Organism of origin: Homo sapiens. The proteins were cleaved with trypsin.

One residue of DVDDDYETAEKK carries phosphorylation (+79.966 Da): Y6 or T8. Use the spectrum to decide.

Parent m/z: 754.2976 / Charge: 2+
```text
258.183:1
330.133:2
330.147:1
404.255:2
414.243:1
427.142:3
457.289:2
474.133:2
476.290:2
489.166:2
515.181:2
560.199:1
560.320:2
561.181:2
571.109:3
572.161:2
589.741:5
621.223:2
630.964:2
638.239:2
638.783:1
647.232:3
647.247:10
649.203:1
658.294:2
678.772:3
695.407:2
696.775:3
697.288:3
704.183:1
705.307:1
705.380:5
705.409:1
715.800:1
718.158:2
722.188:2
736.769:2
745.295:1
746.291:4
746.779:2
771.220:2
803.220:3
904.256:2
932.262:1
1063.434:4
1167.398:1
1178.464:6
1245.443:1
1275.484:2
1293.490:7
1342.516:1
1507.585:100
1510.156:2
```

Y6 fits y6 at 705.380, b6 at 803.220 and b7 at 932.262; the alternative, T8, fails to. Y6 carries the modification: DVDDDY[Phospho]ETAEKK.

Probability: 0.99
Peaks accounted for:
404.255  y3 +EKK
705.380  y6 +ETA
1063.434  y8 +DY[Phospho]
1178.464  y9 +D
589.741  y9^2
1293.490  y10 +D
647.247  y10^2
696.775  y11^2 +V
330.133  b3 +DVD
803.220  b6 +DDY[Phospho]
932.262  b7 +E
258.183  y2-NH3
1275.484  y10-H2O
638.239  y10-H2O^2
427.142  b4-H2O
705.307  precursor-H3PO4^2
745.295  precursor-H2O^2
1507.585  precursor